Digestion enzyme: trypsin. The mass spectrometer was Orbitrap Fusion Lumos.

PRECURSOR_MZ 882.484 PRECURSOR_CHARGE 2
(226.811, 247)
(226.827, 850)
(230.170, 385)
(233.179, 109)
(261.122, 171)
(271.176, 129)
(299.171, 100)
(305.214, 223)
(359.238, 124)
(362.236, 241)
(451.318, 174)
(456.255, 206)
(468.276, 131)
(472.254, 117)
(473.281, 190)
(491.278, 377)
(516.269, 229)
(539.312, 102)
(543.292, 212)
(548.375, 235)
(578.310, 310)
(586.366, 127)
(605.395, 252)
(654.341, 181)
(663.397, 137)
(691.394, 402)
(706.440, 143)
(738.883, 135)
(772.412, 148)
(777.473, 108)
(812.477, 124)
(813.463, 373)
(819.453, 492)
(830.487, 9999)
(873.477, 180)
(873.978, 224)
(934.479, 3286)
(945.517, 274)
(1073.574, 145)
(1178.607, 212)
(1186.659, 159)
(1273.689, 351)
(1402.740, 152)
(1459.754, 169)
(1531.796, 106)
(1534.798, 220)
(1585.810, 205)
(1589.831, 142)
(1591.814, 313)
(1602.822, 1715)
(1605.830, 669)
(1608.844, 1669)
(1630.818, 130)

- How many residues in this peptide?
  Residue count: 13.

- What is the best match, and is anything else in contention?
  (+304.21)-GQ(+0.98)SLQDPFLNALR (confidence 0.99)

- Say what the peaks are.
    271.176 y2-NH3
  299.171 int(LNA)
  305.214 whole tag
  359.238 y3
  362.236 b1
  456.255 y4-NH3
  472.254 int(PFLN)
  473.281 y4
  491.278 b2
  543.292 int(PFLNA)
  578.310 b3
  586.366 y5
  663.397 a4
  691.394 b4
  813.463 y7-NH3
  819.453 b5
  830.487 y7
  873.477 precursor-H2O^2
  873.978 precursor-NH3^2
  934.479 b6
  945.517 y8
  1073.574 y9
  1178.607 b8
  1186.659 y10
  1273.689 y11
  1402.740 y12

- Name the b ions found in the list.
  b1, b2, b3, b4, b5, b6 and b8.

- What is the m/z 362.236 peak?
  m/z 362.236 represents b1, namely the first residue (G), charge 1+.

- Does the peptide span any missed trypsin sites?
  None were missed.